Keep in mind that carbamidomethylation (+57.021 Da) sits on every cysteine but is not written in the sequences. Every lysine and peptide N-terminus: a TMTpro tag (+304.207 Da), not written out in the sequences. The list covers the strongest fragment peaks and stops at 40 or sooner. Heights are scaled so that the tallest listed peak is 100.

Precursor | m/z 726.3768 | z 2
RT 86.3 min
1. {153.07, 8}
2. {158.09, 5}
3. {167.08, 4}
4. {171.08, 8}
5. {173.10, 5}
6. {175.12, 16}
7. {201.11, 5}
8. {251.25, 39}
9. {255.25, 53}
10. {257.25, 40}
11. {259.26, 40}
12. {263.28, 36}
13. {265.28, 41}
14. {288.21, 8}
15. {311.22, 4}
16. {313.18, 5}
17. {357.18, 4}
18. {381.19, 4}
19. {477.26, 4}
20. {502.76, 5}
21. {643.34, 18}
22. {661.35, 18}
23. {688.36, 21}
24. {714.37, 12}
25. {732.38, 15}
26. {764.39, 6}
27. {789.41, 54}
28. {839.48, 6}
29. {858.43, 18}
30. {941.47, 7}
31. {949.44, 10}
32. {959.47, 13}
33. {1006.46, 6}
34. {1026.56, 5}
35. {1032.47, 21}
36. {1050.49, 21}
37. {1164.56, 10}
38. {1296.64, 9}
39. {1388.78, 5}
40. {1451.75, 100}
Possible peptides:
* MVNDGVEDLR	tentative
Annotated peaks:
158.09,y1-NH3
175.12,y1
288.21,y2
688.36,y6
764.39,b4
1164.56,b8
1451.75,precursor

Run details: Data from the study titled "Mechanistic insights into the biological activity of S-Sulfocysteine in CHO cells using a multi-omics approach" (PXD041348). Organism(s): Cricetulus griseus. Sample conditions: run type: fraction series; strain: CHO-K1 GS; material: cells; extract: tryptic peptides, high pH reversed-phase fraction; fraction: fraction 1. The proteins underwent trypsin digestion. Spectra from timsTOF Pro.